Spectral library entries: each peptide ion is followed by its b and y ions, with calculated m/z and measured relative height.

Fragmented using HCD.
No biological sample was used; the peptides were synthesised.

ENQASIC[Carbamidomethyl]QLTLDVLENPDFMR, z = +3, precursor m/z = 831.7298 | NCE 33
175.119 [100] = y1
244.093 [49] = b2
333.157 [16] = y5++
443.188 [25] = b4
453.228 [23] = y3
643.305 [17] = b6
665.308 [61] = y5
779.350 [62] = y6
908.393 [72] = y7
1021.477 [74] = y8
1061.519 [23] = y18++
1120.546 [32] = y9
1235.573 [31] = y10

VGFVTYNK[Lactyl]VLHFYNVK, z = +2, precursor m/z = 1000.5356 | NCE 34
147.113 [100] = y1
157.097 [33] = b2
304.166 [66] = b3
360.224 [18] = y3
523.287 [31] = y4
807.415 [57] = y6
920.499 [46] = y7
1019.567 [28] = y8
1333.726 [33] = y10
1496.790 [25] = y11

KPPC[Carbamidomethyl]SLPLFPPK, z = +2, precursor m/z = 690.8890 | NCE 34
147.113 [15] = y1
226.155 [19] = b2
244.166 [100] = y2
323.208 [3] = b3
341.218 [40] = y3
488.287 [4] = y4
578.315 [3] = y10++
626.842 [15] = y11++
683.354 [3] = b6
698.424 [4] = y6
893.491 [5] = b8
1040.560 [13] = b9
1155.623 [8] = y10

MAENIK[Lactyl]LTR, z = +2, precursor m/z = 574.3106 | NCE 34
175.119 [51] = y1
203.085 [40] = b2
276.167 [25] = y2
295.187 [1] = y4++
332.127 [15] = b3
351.729 [3] = y5++
389.251 [36] = y3
446.170 [10] = b4
487.255 [46] = b8++
559.254 [6] = b5
589.367 [87] = y4
702.451 [41] = y5
759.371 [2] = b6
816.494 [74] = y6
945.536 [100] = y7
1016.573 [67] = y8

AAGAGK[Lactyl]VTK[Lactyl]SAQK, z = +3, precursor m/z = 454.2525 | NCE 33
143.081 [100] = b2
147.113 [29] = y1
200.103 [49] = b3
275.171 [22] = y2
433.241 [45] = y4
734.404 [73] = y6
833.473 [51] = y7

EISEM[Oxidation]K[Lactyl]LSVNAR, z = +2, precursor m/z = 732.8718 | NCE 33
175.119 [13] = y1
243.134 [9] = b2
246.156 [9] = y2
330.166 [4] = b3
360.199 [27] = y3
459.267 [20] = y4
503.771 [12] = y8++
546.299 [100] = y5
606.244 [1] = b5
611.808 [1] = y10++
659.383 [68] = y6
806.360 [2] = b6
859.500 [48] = y7
1006.535 [17] = y8
1135.578 [8] = y9
1222.610 [26] = y10

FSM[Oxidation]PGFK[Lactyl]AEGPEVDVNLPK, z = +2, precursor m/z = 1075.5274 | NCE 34
147.113 [28] = y1
244.166 [100] = y2
784.456 [21] = y7
1067.573 [24] = y10
1196.616 [22] = y11
1267.653 [20] = y12

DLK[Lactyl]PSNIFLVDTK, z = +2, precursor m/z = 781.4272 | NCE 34
147.113 [14] = y1
229.118 [15] = b2
248.160 [20] = y2
363.187 [14] = y3
429.234 [60] = b3
462.256 [9] = y4
567.314 [4] = y10++
575.340 [11] = y5
667.372 [7] = y11++
722.408 [21] = y6
835.492 [4] = y7
949.535 [7] = y8
987.515 [3] = b8
1036.567 [16] = y9
1133.620 [100] = y10
1333.736 [6] = y11

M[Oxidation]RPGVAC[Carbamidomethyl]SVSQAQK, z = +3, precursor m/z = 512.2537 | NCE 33
147.113 [15] = y1
275.171 [5] = y2
281.153 [3] = y5++
304.144 [4] = b2
314.665 [4] = b6++
346.208 [9] = y3
458.218 [9] = b4
557.286 [26] = b5
561.299 [100] = y5
628.324 [16] = b6
660.367 [11] = y6
747.400 [12] = y7